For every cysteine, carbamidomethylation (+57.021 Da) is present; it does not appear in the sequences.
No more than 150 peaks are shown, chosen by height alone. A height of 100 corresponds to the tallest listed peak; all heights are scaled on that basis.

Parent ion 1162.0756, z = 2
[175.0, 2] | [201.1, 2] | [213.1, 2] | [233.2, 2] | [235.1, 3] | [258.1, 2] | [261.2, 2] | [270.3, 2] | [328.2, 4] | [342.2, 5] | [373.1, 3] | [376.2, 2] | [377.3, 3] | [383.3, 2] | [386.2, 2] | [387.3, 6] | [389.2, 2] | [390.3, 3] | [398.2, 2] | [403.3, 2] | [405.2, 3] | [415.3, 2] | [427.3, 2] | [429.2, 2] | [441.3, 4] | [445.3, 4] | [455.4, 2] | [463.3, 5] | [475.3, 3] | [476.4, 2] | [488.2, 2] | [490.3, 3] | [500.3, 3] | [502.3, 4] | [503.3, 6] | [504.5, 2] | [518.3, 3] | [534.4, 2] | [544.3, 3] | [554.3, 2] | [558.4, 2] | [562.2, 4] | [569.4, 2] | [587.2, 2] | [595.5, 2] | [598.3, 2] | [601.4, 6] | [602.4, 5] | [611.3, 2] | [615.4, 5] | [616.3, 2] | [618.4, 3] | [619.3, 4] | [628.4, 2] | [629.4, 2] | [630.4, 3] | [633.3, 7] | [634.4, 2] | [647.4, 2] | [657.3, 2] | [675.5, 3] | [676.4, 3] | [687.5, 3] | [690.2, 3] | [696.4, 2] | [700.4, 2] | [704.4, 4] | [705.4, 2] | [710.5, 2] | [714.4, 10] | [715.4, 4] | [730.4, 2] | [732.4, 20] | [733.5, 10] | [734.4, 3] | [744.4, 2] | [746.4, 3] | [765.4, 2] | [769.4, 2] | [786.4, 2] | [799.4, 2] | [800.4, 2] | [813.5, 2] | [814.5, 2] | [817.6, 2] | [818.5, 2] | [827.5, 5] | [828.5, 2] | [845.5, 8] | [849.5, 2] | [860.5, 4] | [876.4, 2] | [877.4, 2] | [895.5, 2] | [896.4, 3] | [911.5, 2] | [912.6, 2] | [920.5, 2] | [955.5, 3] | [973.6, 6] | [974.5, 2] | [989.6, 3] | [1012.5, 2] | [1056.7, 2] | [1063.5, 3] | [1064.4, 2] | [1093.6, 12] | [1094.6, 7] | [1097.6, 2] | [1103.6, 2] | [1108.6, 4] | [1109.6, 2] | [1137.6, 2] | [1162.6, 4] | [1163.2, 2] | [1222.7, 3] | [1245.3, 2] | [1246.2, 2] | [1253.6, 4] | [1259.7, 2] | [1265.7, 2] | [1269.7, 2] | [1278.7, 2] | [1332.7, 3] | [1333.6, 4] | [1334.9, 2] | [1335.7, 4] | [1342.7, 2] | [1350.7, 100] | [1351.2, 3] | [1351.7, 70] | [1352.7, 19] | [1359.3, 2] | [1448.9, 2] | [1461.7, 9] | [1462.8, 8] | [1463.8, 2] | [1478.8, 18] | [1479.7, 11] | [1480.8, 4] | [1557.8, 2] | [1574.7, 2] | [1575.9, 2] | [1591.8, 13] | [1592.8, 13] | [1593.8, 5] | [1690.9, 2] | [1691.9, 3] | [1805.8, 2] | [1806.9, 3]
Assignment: GLSFLDVLQPCPTYNDLNTR (0.99)
Formula: C102H159N27O33S
Monoisotopic mass: 2322.1314 Da
Precursor mass error: +2.2 ppm
Share of listed intensity explained: 46%
Bond coverage: 11 of 19
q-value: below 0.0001
Species: Nitrosopumilus maritimus
Observed mass: 2322.137 Da
Residues whose order the peaks leave open: G1-F4, V7-L8, P12-T13, Y14-N15, N18-R20
Peak identities:
mz,ion
390.3,y3 +NTR
503.3,y4 +L
618.4,y5 +D
895.5,y7 +YN
1093.6,y9 +PT
1253.6,y10 +C
1350.7,y11 +P
1478.8,y12 +Q
1690.9,y14 +VL
1805.8,y15 +D
405.2,b4
518.3,b5 +L
633.3,b6 +D
845.5,b8 +VL
973.6,b9 +Q
601.4,y5-NH3
1332.7,y11-H2O
1333.6,y11-NH3
1461.7,y12-NH3
387.3,b4-H2O
500.3,b5-H2O
615.4,b6-H2O
827.5,b8-H2O
955.5,b9-H2O
377.3,a4
490.3,a5
704.4,a7
817.6,a8
714.4,b7-H2O or y6-H2O
732.4,y6 or b7
1591.8,y13 or b14
504.5,y4 M+1
616.3,b6-H2O M+1
634.4,b6 M+1
828.5,b8-H2O M+1
974.5,b9 M+1
1094.6,y9 M+1
1462.8,y12-NH3 M+1
1479.7,y12 M+1
1691.9,y14 M+1
1806.9,y15 M+1

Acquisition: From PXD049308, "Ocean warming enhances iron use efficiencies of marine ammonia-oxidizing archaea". Taxonomy: Nitrosopumilus maritimus SCM1. Conditions of this sample: strain: SCM1; material: whole cells; medium: trace metal clean medium with 1 mM ammonia. Proteins were subjected to digestion with trypsin. The instrument in this experiment was Orbitrap Fusion. Fragment m/z values are accurate only to about 0.5.